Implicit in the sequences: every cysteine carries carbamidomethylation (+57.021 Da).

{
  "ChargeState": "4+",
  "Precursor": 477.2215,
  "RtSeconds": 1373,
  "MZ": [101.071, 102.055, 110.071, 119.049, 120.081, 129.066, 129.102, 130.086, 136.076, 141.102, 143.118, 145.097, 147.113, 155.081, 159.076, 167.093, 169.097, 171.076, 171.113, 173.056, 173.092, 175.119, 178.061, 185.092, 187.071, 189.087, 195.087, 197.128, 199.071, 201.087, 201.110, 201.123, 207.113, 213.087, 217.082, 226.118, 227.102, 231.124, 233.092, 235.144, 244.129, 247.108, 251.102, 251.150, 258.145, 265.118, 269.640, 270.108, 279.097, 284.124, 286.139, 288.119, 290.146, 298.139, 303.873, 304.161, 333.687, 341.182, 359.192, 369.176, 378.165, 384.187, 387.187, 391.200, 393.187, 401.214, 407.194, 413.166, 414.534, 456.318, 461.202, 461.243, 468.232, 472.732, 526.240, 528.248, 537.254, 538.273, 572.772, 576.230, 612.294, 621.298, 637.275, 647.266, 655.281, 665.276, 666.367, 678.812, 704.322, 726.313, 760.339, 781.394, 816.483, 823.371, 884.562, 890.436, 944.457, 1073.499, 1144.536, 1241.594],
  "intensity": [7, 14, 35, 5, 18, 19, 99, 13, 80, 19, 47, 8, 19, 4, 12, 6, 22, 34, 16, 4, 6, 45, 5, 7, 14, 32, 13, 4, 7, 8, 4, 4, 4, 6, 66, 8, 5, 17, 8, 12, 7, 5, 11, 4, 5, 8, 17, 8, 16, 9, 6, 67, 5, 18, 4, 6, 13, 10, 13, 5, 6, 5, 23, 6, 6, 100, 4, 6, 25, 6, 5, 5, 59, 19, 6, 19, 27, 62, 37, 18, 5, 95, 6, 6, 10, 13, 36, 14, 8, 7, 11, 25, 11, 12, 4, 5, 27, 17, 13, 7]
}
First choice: TDAVYDPAEYDKHPER
Estimated probability: 0.99
Modifications: none
Formula: C83H120N22O30
Mass error: +1.5 ppm
Share of listed intensity explained: 72%
Bonds covered: 14 of 15
Protein's organism: Homo sapiens
Neutral mass: 1904.857 Da
Order taken from the database: T1-D2
Assignments: 102.06 is imm. E, 110.07 is imm. H, 136.08 is imm. Y, 141.10 is int. PA-CO, 143.12 is int. AV-CO, 159.08 is int. DA-CO, 169.10 is int. PA, 171.11 is int. AV, 173.09 is int. AE-CO, 175.12 is y1+, 185.09 is int. DP-CO, 187.07 is int. DA, 189.09 is a2+, 199.07 is b2-H2O+, 201.09 is int. AE, 201.11 is y3++, 213.09 is int. DP, 217.08 is b2+, 227.10 is int. PE, 244.13 is int. DK, 251.10 is int. YD-CO, 269.64 is y4++, 270.11 is b3-H2O+, 279.10 is int. YD, 284.12 is int. DPA, 286.14 is int. DAV, 288.12 is b3+, 298.14 is int. PAE, 304.16 is y2+, 333.69 is y5++, 359.19 is a4+, 369.18 is b4-H2O+, 378.17 is int. VYD, 384.19 is y3-NH3+, 387.19 is b4+, 391.20 is y6++, 401.21 is y3+, 407.19 is int. YDK, 413.17 is int. DPAE, 414.53 is y10+++, 461.20 is int. PAEY, 472.73 is y7++, 528.25 is y8-H2O++, 537.25 is y8++, 538.27 is y4+, 572.77 is y9++, 576.23 is int. PAEYD, 612.29 is y10-H2O++, 621.30 is y10++, 647.27 is b6-H2O+, 665.28 is b6+, 666.37 is y5+, 678.81 is y11++, 704.32 is int. PAEYDK, 760.34 is y12++, 781.39 is y6+, 944.46 is y7+, 1073.50 is y8+, 1144.54 is y9+, 1241.59 is y10+

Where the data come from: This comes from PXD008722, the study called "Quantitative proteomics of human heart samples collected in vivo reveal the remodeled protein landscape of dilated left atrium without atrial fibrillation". Material from Homo sapiens was analysed. The sample: material: right atrium biopsy; clinical group: mitral valve regurgitation; fraction: 10. Proteolytic enzyme: trypsin. Fragment spectra were generated by HCD and measured on Q Exactive.